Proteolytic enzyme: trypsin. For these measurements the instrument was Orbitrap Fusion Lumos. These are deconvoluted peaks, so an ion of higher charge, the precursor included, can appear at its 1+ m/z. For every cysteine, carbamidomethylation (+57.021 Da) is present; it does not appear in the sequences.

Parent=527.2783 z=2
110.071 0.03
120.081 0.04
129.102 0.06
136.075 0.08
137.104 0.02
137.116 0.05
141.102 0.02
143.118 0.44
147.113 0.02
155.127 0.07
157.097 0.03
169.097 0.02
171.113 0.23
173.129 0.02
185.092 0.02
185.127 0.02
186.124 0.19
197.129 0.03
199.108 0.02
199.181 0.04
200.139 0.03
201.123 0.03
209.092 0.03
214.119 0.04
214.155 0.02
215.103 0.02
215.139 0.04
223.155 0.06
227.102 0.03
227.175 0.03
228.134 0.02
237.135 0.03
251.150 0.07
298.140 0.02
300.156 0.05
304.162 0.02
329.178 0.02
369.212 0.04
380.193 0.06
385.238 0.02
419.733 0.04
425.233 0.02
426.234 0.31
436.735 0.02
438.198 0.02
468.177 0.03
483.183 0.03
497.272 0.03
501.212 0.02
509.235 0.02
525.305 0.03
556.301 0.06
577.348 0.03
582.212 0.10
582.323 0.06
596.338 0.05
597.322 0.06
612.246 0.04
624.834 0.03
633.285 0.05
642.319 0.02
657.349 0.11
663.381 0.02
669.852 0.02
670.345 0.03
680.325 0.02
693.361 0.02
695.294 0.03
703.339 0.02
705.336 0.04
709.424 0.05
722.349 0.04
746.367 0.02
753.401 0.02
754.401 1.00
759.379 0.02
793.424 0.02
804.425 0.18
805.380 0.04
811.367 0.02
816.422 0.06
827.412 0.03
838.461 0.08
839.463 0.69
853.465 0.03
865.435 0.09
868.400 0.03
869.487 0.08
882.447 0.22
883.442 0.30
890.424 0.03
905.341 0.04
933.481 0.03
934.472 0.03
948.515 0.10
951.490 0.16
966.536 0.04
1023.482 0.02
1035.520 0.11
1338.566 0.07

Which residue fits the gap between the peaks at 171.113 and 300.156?
That is a gap of 129.043, so it matches glutamate (E) (residue mass 129.043).

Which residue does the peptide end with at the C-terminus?
K, that is, lysine.

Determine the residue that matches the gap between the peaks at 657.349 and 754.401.
The step is 97.052; proline (P) has residue mass 97.053 and matches it.

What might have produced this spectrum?
GIEPTGNMVK(+8) (confidence 99%)

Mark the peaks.
155.127 (y1); 385.238 (y3); 556.301 (y5); 657.349 (y6); 329.178 (y6++); 754.401 (y7); 883.442 (y8); 171.113 (b2); 300.156 (b3); 137.116 (y1-H2O); 865.435 (y8-H2O); 143.118 (a2); 501.212 (internal PTGNM)

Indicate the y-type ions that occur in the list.
y1, y3, y5, y6, y7 and y8.

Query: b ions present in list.
b2 and b3.

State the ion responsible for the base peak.
m/z 754.401 is identified as y7, representing the last 7 residues (PTGNMVK), charge 1+.

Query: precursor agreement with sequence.
Taking 527.2781 as the calculated m/z, the error equals +0.4 ppm.